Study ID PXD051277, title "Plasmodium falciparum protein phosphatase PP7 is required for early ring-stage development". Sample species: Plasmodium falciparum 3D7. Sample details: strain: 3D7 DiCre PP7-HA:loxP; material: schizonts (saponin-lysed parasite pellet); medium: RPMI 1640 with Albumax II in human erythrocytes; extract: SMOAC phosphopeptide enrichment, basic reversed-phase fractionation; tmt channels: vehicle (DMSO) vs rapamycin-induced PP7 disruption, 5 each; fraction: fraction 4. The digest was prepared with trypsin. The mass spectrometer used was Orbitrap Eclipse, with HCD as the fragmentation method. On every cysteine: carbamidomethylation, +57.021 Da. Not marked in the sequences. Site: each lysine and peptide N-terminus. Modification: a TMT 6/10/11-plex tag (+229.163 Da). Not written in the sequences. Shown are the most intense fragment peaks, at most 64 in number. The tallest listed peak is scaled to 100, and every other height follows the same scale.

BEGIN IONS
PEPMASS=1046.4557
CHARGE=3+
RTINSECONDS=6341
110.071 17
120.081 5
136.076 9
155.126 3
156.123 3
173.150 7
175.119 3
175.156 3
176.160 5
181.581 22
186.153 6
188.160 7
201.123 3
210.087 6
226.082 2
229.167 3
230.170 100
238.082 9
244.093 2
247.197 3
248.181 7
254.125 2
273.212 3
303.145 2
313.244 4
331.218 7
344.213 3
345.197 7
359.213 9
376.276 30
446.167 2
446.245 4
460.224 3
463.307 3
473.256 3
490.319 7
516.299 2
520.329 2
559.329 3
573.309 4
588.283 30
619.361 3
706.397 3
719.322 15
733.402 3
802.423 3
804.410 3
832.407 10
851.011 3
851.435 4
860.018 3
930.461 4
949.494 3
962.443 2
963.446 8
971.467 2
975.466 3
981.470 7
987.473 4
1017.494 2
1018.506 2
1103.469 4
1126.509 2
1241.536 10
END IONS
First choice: ENDMIMYDINRNANS[Phospho]FS[Phospho]NENK (secure)
Modified residues: phosphorylation on S15 and phosphorylation on S17
Precursor error: +0.5 ppm
Matched intensity: 57%
Bond coverage: 13 of 20
Source protein: Uncharacterized protein (PF3D7_1014900, Q8IJP6)
Taxon: Plasmodium falciparum
Order not shown by the fragments: I9-N14, S15-S17
Assignments:
m/z 120.08: imm(F)
m/z 136.08: imm(Y)
m/z 230.17: whole tag
m/z 331.22: a1
m/z 359.21: b1
m/z 376.28: y1
m/z 473.26: b2
m/z 490.32: y2
m/z 588.28: b3
m/z 619.36: y3
m/z 719.32: b4
m/z 733.40: y4
m/z 802.42: y5-H3PO4
m/z 804.41: a5
m/z 832.41: b5
m/z 949.49: y6-H3PO4
m/z 962.44: b14 2+
m/z 963.45: b6
m/z 1126.51: b7
m/z 1241.54: b8